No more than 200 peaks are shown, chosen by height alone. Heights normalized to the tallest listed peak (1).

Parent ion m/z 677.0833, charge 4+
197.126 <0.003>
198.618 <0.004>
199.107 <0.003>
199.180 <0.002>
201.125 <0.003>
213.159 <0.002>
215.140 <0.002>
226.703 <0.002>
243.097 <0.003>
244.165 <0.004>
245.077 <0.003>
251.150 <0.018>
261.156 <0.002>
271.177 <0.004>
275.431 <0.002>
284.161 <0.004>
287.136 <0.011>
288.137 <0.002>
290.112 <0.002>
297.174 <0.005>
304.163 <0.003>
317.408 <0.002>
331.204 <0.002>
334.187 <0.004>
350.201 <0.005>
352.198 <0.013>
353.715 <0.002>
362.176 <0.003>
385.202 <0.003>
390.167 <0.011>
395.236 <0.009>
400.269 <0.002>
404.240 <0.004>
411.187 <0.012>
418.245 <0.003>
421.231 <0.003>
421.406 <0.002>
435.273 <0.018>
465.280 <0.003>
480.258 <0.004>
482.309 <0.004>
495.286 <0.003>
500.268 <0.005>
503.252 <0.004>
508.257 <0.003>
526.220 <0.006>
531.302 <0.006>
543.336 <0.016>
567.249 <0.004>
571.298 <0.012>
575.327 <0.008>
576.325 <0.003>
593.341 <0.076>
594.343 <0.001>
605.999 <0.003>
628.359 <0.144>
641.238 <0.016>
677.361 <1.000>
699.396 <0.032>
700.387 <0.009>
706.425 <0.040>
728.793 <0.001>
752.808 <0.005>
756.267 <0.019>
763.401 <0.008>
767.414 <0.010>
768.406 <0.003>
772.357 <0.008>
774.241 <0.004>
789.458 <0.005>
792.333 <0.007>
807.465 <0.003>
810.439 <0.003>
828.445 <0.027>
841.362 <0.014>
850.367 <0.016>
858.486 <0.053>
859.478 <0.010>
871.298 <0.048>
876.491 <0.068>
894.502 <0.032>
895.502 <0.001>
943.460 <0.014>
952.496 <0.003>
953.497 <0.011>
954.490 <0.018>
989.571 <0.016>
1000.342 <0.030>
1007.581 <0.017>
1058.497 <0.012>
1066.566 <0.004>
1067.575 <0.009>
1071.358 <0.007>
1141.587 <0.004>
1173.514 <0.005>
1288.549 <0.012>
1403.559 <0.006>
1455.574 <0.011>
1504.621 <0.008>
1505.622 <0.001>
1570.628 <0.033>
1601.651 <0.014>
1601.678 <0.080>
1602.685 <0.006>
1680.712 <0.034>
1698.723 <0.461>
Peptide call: LHTLQITSLPPTDDDDDEAPMRPK
Assignment confidence: confident, 99%
Mods: none; Calculated mass: 2704.3014 Da; Mass error: +1.0 ppm; Matched intensity: 46%; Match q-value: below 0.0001; Observed mass: 2704.304 Da
Explained peaks:
ion	m/z
internal-TL-18	197.126
internal-PT	199.107
internal-SL	201.125
internal-TL	215.140
y2	244.165
internal-DE	245.077
b2	251.150
b5^2	297.174
b3-18	334.187
y6^2	350.201
b3	352.198
b6^2	353.715
internal-PMR	385.202
b7-18^2	395.236
y3	400.269
b7^2	404.240
internal-PPTD	411.187
b4	465.280
internal-HTLQ	480.258
b9-18^2	495.286
y4	531.302
b5-18	575.327
b5-18 13C	576.325
b5	593.341
b5 13C	594.343
y5	628.359
internal-PPTDDD	641.238
y6	699.396
b13-18^2	700.387
b6	706.425
y13^2	752.808
b7-18	789.458
y14-18^2	792.333
b7	807.465
y7-18	810.439
y7	828.445
y15-17^2	841.362
b8-18	876.491
b8	894.502
b8 13C	895.502
y8	943.460
b9-18	989.571
b9	1007.581
y9	1058.497
y10	1173.514
y11	1288.549
y12	1403.559
y13	1504.621
y13 13C	1505.622
y14	1601.678
y14 13C	1602.685
y15-18	1680.712
y15	1698.723

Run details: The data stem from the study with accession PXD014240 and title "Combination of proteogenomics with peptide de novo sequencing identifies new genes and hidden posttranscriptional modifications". This sample is of Sordaria macrospora origin. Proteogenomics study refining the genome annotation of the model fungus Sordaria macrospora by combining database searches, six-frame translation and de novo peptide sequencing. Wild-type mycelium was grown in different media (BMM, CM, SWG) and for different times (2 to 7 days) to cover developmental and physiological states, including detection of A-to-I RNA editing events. Experimental condition: strain: R19027 (wild type); genotype: wild type; genome: PRJNA391581; material: mycelium; time: 7 days; medium: BMM liquid medium; method: trypsin digestion, pH 8. Digestion enzyme: trypsin.